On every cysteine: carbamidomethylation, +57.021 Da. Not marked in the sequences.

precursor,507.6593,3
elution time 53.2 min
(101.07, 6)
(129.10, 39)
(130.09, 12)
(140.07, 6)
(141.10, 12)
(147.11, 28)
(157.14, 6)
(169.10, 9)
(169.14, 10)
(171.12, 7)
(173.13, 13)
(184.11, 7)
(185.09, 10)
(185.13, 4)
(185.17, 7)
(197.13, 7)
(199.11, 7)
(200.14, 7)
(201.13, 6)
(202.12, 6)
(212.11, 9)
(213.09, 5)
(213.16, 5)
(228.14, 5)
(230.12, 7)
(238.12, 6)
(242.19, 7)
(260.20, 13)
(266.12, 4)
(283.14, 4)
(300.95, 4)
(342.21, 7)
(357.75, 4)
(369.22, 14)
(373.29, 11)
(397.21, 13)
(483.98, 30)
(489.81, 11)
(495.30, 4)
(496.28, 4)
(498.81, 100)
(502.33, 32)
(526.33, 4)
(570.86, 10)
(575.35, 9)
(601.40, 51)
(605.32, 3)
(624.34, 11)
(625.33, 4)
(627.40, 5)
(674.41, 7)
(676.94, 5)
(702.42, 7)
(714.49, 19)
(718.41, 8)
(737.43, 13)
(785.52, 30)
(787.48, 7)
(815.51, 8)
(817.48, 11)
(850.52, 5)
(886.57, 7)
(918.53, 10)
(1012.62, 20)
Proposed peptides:
* APVIKPGALVSEIVK - 95%
Formula: C71H125N17O19
Monoisotopic mass: 1519.9338 Da
Error: +14.6 ppm
Intensity explained: 24%
Bond coverage: 8 of 14
Neutral mass: 1519.956 Da
Order not fixed by the main ion series: P6-L9, S11-V14
What each peak is: 129.10 y1-H2O+ | 130.09 y1-NH3+ | 141.10 a2+ | 147.11 y1+ | 169.10 b2+ | 483.98 y14+++ | 570.86 y11++ | 575.35 y5+ | 627.40 y12++ | 674.41 y6+ | 676.94 y13++ | 1012.62 y10+
Probable co-eluting peptide: QTALVELLK/2 at m/z 507.82, with 230.12 b2+ | 260.20 y2+ | 373.29 y3+ | 502.33 y4+ | 601.40 y5+ | 714.49 y6+ | 785.52 y7+ | 886.57 y8+

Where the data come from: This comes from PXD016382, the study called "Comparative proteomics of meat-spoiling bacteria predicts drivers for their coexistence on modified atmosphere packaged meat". Recorded for this sample: material: bacterial cells; medium: meat simulation medium; time: exponential growth phase. Digestion enzyme: trypsin. Fragmentation: HCD; instrument: Q Exactive HF-X.